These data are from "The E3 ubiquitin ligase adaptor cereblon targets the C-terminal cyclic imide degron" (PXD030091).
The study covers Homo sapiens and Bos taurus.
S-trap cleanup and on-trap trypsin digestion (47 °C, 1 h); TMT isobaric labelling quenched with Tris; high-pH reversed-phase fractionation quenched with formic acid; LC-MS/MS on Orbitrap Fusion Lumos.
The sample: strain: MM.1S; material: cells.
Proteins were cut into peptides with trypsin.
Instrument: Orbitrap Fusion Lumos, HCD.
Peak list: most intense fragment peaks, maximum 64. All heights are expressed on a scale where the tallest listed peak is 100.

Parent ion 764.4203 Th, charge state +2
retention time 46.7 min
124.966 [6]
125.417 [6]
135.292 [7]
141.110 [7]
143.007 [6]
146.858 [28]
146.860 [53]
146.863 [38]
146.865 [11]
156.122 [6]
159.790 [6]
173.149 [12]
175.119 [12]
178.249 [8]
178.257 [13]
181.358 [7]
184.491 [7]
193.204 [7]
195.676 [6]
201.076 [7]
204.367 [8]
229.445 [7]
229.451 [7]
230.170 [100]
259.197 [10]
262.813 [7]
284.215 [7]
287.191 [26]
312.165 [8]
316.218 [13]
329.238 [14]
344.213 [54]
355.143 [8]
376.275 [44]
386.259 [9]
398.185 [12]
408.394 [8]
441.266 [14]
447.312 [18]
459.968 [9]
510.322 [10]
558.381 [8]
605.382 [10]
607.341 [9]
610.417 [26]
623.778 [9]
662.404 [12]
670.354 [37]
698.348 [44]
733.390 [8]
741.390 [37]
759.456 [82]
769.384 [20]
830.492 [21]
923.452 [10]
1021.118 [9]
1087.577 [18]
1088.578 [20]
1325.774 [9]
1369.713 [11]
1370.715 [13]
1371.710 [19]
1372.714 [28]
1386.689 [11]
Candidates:
1) (tmt)-GGPPC(cam)APGGTAK(tmt) (very strong, 99%)
Chemical formula: C60[13C]8H112N16[15N]2O19S | From protein: Cell cycle control protein 50A (TMEM30A, Q9NV96) | Precursor neutral mass: 1526.826 Da | Cleavage: one end was not made by the enzyme
Assigned peaks: {"376.275": "y1+", "447.312": "y2+", "605.382": "y4+", "662.404": "y5+", "759.456": "y6+", "830.492": "y7+", "1087.577": "y9+", "287.191": "b1+", "344.213": "b2+", "441.266": "b3+", "698.348": "b5+", "769.384": "b6+", "923.452": "b8+", "259.197": "a1+", "316.218": "a2+", "670.354": "a5+", "741.390": "a6+", "355.143": "int. PPC(cam)", "230.170": "whole tag", "1088.578": "y9+ isotope"}